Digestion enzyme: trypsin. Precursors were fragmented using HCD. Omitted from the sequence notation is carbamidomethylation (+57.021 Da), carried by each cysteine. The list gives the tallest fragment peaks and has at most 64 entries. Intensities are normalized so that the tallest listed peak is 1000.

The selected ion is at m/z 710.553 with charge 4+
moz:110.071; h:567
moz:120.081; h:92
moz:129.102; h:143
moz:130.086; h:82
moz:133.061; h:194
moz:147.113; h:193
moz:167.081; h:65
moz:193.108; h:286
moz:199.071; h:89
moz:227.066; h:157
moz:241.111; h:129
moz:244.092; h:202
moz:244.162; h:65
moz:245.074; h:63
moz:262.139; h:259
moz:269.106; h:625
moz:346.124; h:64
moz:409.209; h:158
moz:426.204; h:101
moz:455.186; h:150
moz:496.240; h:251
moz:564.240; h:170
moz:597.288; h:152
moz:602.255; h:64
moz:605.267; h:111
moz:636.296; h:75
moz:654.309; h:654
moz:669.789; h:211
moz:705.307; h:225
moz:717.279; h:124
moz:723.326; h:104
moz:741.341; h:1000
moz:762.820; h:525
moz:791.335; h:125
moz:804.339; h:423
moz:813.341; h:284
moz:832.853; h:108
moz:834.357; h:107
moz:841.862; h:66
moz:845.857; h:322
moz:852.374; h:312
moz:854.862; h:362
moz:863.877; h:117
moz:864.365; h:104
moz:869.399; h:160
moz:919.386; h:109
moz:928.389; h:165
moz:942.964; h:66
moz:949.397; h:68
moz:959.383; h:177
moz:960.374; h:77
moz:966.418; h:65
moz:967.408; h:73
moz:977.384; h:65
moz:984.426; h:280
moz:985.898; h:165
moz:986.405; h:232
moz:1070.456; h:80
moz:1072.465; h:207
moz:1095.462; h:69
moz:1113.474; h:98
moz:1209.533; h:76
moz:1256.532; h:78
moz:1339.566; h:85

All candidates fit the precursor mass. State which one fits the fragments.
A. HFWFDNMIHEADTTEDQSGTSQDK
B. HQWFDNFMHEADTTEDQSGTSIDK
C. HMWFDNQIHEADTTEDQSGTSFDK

Answer: C, HMWFDNQIHEADTTEDQSGTSFDK. Counting the matched b and y ions gives 3 for A, 2 for B and 24 for C.

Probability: 0.99
Identified fragments: imm. H at 110.071 | imm. F at 120.081 | y1-H2O at 129.102 | y1-NH3 at 130.086 | y1 at 147.113 | a2 at 241.111 | internal-DQ at 244.092 | y2 at 262.139 | b2 at 269.106 | internal-TED at 346.124 | y3 at 409.209 | b3 at 455.186 | y4 at 496.240 | y5 at 597.288 | b4 at 602.255 | b9²⁺ at 605.267 | y6-H2O at 636.296 | y6 at 654.309 | b10²⁺ at 669.789 | b11²⁺ at 705.307 | b5 at 717.279 | y7-H2O at 723.326 | y7 at 741.341 | b12²⁺ at 762.820 | b13-H2O²⁺ at 804.339 | b13²⁺ at 813.341 | y8-NH3 at 852.374 | b14-H2O²⁺ at 854.862 | y8 at 869.399 | b15-H2O²⁺ at 919.386 | b15²⁺ at 928.389 | b7 at 959.383 | y9-H2O at 966.418 | y9-NH3 at 967.408 | b16-NH3²⁺ at 977.384 | y9 at 984.426 | b16²⁺ at 985.898 | b16²⁺ isotope at 986.405 | b8 at 1072.465 | y10-H2O at 1095.462 | y10 at 1113.474 | b9 at 1209.533